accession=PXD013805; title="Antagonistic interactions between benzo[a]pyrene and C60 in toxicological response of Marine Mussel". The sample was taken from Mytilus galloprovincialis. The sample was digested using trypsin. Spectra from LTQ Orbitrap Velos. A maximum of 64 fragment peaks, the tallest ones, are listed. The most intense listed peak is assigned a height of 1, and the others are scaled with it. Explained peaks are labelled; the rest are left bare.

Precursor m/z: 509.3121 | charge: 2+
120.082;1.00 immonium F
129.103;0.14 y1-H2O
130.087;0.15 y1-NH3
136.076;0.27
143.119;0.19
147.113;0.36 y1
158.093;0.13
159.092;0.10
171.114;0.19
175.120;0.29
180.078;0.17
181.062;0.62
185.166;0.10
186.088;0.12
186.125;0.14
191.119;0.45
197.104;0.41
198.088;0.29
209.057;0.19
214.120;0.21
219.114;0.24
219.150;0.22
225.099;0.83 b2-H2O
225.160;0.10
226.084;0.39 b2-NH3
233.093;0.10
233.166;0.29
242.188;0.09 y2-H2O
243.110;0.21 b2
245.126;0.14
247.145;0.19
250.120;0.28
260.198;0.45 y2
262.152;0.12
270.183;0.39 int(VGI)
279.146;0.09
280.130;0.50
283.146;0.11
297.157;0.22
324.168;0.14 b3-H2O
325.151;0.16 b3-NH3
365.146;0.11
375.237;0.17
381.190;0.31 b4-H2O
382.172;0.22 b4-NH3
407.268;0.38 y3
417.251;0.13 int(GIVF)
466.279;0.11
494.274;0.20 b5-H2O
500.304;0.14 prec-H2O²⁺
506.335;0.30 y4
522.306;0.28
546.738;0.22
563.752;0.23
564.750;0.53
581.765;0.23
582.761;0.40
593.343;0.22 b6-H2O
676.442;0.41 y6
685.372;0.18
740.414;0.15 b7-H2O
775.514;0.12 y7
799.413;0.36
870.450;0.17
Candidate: QNVGIVFLK
Conf.: 0.99
Competing matches: n/a
PTMs: none
Chemical formula: C48H80N12O12
Calculated mass: 1016.6019 Da
Precursor error: +7.6 ppm
Intensity explained: 42%
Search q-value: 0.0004
Neutral mass: 1016.610 Da
Order not fixed by the main ion series: Q1-N2, G4-I5